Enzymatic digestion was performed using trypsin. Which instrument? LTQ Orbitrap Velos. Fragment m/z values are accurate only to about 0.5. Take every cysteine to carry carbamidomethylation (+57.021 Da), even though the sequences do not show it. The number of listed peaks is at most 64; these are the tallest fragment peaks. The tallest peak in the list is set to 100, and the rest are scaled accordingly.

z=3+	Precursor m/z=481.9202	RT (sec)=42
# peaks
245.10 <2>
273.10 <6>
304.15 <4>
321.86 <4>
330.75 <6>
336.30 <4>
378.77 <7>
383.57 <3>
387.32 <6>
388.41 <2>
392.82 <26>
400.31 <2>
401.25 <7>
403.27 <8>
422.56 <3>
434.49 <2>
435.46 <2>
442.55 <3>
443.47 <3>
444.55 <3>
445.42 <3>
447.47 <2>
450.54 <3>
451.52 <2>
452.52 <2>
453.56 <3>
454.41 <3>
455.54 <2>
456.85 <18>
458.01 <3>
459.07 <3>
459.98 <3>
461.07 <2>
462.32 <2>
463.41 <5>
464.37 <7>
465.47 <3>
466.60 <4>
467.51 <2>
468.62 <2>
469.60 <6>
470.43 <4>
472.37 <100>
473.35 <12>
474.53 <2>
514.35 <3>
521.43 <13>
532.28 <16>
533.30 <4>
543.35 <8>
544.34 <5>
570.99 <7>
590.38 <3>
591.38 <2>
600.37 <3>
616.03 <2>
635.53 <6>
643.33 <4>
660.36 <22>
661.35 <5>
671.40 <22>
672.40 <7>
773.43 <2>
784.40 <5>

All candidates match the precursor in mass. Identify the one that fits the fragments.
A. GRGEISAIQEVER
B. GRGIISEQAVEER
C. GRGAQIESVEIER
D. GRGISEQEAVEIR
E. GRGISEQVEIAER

Option A: GRGEISAIQEVER. Ion types: b and y; matched: 20 for A, 7 for B, 7 for C, 6 for D and 7 for E.

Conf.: 99%
Fragment annotation:
392.82,b8 2+
660.36,y5
671.40,b7
456.85,b9 2+
532.28,y4
521.43,b10 2+
403.27,y3
672.40,b7 isotope
784.40,b8
661.35,y5 isotope
304.15,y2
533.30,y4 isotope
600.37,b6
773.43,y6
400.31,b4